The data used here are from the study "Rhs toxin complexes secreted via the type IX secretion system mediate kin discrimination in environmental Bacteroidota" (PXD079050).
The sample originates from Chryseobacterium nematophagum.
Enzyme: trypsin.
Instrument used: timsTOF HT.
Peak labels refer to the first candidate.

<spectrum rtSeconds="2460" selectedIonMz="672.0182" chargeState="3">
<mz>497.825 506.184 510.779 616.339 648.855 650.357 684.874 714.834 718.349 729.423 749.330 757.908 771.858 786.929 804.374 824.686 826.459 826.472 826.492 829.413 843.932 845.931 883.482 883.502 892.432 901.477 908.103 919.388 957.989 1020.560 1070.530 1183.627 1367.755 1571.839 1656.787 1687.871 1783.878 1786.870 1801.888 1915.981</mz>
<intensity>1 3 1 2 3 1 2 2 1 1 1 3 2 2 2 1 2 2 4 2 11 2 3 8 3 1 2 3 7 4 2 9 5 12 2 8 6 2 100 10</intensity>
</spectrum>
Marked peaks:
* 510.779 = y9²⁺
* 616.339 = y5
* 648.855 = y11²⁺
* 718.349 = b7
* 729.423 = y6
* 757.908 = y13²⁺
* 826.472 = y7
* 843.932 = y15²⁺
* 883.502 = y8
* 892.432 = y16-H2O²⁺
* 957.989 = y17²⁺
* 1020.560 = y9
* 1183.627 = y10
* 1367.755 = y12
* 1571.839 = y14
* 1783.878 = y16-H2O
* 1801.888 = y16
Proposed sequence: VIDN(+0.98)GFAIYHGPINQNLK
ID confidence: 0.98
Chemical formula: C92H140N24O27; Theoretical neutral mass: 2013.0320 Da; Matched intensity: 75%; Protein: 1-phosphatidylinositol phosphodiesterase (D1632_04085, A0A3M7LGE2); Position in protein: 110-127